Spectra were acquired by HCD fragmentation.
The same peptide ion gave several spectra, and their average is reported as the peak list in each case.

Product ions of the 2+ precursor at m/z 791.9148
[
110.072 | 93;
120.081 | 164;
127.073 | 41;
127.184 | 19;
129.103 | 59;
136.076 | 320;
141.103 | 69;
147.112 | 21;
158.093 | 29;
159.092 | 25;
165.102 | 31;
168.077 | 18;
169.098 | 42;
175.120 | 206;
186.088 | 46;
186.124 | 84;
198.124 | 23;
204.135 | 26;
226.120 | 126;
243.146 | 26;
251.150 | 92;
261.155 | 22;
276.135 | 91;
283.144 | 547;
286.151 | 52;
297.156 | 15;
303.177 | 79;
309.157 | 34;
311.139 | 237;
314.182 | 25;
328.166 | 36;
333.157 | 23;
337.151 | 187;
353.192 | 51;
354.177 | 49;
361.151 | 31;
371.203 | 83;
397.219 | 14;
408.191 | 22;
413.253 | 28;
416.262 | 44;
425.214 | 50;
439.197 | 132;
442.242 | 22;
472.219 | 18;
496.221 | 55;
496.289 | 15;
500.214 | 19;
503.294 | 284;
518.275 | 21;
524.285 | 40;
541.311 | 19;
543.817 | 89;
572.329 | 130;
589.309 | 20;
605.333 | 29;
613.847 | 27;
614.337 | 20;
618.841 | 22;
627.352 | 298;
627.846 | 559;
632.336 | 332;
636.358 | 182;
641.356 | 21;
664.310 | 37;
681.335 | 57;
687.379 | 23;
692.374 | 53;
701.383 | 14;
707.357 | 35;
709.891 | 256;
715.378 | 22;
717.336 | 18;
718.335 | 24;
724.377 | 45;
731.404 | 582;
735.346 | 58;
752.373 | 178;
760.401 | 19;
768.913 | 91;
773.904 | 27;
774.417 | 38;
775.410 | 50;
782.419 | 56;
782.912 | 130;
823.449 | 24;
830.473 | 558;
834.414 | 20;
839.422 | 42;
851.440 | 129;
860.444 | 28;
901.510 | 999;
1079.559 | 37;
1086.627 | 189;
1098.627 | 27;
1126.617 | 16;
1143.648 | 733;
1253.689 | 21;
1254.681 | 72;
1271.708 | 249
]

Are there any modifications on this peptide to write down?
Modified: yes (carboxymethylation on K5).

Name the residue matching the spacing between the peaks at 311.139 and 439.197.
The gap amounts to 128.058; the matching residue is glutamine (Q) at residue mass 128.059.

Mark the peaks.
901.510 (y(8)), 731.404 (y(6)), 627.846 (y(11)-18(2+)), 830.473 (y(7)), 283.144 (a(2)), 632.336 (y(5)), 136.076 (immonium Y), 503.294 (y(4)), 311.139 (b(2)), 175.120 (y(1)), 120.081 (immonium F), 439.197 (b(3)), 782.912 (prec-18(2+)), 276.135 (int. FQ), 303.177 (y(2)), 1254.681 (y(11)-18), 735.346 (b(6)-18), 496.221 (b(4)), 286.151 (y(2)-17), 186.088 (int. QG), 416.262 (y(3)), 664.310 (b(5)-18), 158.093 (y(1)-17), 333.157 (int. FQG), 834.414 (b(7)-18), 1126.617 (y(10)-18), 701.383 (y(12)-18(2+))

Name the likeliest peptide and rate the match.
YFQGK[Carboxymethyl]AVVESIQR
Match confidence: 0.99
Other possibilities: -

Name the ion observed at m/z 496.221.
m/z 496.221 = b(4); the first 4 residues (YFQG), charge 1+.

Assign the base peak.
m/z 901.510 corresponds to y(8), i.e. the last 8 residues (AVVESIQR), charge 1+.

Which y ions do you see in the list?
y1, y2, y3, y4, y5, y6, y7 and y8.